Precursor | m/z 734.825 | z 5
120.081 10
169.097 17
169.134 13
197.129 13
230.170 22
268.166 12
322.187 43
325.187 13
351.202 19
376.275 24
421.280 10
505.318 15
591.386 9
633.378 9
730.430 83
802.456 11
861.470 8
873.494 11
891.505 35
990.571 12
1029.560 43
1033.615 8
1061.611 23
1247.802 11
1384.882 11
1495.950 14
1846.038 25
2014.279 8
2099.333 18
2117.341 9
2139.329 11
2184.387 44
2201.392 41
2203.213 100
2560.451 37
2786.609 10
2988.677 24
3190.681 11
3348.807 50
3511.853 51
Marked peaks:
m/z 730.430: y4
m/z 1029.560: y7
m/z 891.505: b9
m/z 376.275: y1
m/z 1061.611: b11
m/z 230.170: cleaved tag
m/z 505.318: y2
m/z 325.187: PVQ internal
m/z 268.166: PAV internal
m/z 990.571: b10
m/z 802.456: b8-H2O
m/z 873.494: b9-H2O
m/z 421.280: PPII internal
m/z 591.386: PPIIVA internal
m/z 633.378: y3
m/z 1033.615: a11
m/z 861.470: y5
Plausible peptides:
1) EPVRAPAVAVAPTPVQPPIIVAPVATVPAMPQEK(tmt) - 90%
Molecular formula: C166[13C]4H282N41[15N]O45S
Calculated mass: 3669.0895 Da
Share of listed intensity explained: 37%
Precursor neutral mass: 3669.089 Da
Stretches of unproven order: E1-A9, P12-V27, P28-A29

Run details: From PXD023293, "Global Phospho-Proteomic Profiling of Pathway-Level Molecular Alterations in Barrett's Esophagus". Taxon: Homo sapiens. Conditions of this sample: material: esophageal biopsy; multiplexed: Barrett's esophagus, paired adjacent normal and non-Barrett's control biopsies. The sample was digested using trypsin. Acquired on Q Exactive HF-X. Multiply charged fragments may be listed at their singly charged m/z, since the data were charge-deconvoluted.